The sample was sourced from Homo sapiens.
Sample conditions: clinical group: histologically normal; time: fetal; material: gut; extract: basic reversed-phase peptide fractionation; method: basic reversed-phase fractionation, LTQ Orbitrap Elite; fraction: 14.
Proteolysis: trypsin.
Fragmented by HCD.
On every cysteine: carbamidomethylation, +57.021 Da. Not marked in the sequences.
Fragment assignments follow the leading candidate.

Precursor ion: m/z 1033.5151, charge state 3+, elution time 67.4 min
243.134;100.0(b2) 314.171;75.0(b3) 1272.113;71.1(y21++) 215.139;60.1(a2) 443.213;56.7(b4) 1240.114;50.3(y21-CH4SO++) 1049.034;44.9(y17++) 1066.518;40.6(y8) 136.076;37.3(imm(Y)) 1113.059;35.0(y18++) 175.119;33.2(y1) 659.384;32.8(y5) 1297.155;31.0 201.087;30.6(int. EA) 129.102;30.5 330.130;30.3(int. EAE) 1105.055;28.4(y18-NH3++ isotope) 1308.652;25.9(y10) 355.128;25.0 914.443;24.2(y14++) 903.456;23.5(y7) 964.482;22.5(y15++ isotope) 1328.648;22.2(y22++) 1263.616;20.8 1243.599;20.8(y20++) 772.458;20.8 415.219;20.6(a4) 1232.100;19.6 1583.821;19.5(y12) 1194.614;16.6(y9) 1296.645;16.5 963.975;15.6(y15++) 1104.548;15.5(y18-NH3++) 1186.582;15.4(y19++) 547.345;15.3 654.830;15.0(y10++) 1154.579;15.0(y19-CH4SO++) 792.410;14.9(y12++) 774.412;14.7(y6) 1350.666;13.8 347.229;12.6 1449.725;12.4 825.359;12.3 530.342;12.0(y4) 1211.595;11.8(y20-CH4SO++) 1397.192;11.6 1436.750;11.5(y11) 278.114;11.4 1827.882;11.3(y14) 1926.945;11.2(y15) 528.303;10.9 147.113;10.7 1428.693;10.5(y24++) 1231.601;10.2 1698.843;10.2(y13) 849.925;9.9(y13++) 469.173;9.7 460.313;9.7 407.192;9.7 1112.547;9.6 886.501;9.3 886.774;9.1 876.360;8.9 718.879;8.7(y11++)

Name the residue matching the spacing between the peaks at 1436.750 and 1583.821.
The interval measures 147.071 and matches phenylalanine (F), residue mass 147.068.

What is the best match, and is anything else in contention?
LEAELGNM[Oxidation]QGLVEDFKNKYEDEINKR [90%]

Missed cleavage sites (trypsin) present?
Yes; the enzyme missed 3, after K16, K18 and K25.

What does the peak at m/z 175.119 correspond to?
m/z 175.119 is labelled y1, which refers to the last residue (R), charge 1+.

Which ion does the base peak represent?
The peak at m/z 243.134 is assigned to b2, which represents the first 2 residues (LE), charge 1+.

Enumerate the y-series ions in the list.
y1, y4, y5, y6, y7, y8, y9, y10, y11, y12, y13, y14, y15, y17, y18, y19, y20, y21, y22 and y24.